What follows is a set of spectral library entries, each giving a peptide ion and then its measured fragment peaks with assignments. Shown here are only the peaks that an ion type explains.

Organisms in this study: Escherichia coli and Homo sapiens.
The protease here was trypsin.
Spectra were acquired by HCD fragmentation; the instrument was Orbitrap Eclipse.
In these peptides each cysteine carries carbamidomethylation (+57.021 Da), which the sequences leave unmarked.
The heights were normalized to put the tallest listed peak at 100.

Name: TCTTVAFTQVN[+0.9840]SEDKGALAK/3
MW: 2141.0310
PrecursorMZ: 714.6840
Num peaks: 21
120.081 21 immonium F
129.102 14 y1-H2O
147.113 14 y1
230.113 14 int(TQ)
234.091 16 a2
262.086 48 b2
446.171 16 b4-H2O
459.293 21 y5
459.749 12 y9++
517.263 12 y10++
587.388 15 y6
681.349 18 y13++
754.884 23 y14++
790.402 32 y15++
839.936 14 y16++
890.460 16 y17++
918.489 31 y9
940.984 26 y18++
1033.516 100 y10
1132.584 45 y11
1361.690 21 y13
Confidence: 0.99